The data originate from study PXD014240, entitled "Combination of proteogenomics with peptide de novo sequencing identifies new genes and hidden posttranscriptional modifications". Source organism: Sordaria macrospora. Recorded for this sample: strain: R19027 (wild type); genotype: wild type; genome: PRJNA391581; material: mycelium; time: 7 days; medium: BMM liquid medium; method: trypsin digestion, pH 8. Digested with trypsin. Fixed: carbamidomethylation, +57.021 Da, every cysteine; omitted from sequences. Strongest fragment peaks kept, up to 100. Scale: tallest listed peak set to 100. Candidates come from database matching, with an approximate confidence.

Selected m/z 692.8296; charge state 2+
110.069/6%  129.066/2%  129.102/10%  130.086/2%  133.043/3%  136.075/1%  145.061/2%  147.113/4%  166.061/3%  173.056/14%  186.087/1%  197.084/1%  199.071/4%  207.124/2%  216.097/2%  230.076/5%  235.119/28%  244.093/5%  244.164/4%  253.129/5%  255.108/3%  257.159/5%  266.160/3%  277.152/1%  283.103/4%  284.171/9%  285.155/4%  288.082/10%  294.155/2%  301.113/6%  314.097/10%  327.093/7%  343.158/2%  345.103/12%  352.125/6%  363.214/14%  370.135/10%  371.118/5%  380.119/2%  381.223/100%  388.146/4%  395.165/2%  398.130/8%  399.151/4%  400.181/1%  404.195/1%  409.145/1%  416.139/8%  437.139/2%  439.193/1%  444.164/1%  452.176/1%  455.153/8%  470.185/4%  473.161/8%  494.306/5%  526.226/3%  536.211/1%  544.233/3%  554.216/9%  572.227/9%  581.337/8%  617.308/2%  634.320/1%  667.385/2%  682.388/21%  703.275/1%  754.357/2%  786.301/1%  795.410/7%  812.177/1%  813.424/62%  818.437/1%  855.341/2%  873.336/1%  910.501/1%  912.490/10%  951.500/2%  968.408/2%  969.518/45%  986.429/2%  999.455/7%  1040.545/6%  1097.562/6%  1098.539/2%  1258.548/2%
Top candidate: DGDGAGVMTSIPHK
P(correct): 0.99
Formula: C57H93N17O21S
Error: -0.4 ppm
Bonds covered: 12 of 13
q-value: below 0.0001
From protein: Glutamate synthase [NADH] (SMACR_02431, A0A8S8ZNE8)
Position in protein: 93-106
Observed mass: 1383.645 Da
Fragment matches: y3 381.22; y7 813.42; y9 969.52; PH internal 235.12; y6 682.39; b2 173.06; y3-H2O 363.21; b4 345.10; b3 288.08; y8 912.49; y1-H2O 129.10; y2 284.17; b7-H2O 554.22; b7 572.23; b6-H2O 455.15; y5 581.34; b5-H2O 398.13; b5 416.14; b6 473.16; b4-H2O 327.09; y7-H2O 795.41; H immonium 110.07; y10 1040.55; GDGA internal 301.11; y11 1097.56; DGA internal 244.09; GDG internal 230.08; y4 494.31; y1 147.11; a5 388.15; GAGV internal 285.16; y2-H2O 266.16; a7 544.23; b11-H2O 986.43; y1-NH3 130.09; y9-H2O 951.50; GA internal 129.07; a2 145.06; PH-CO internal 207.12; GAG internal 186.09; b8 703.28; b9-H2O 786.30; b10-H2O 873.34
Looks chimeric with: KNDIYIACVSSAHNVCPK (3+), giving y2 244.16; y3 404.20; y5 617.31; b5 634.32; b7 818.44; y10 1098.54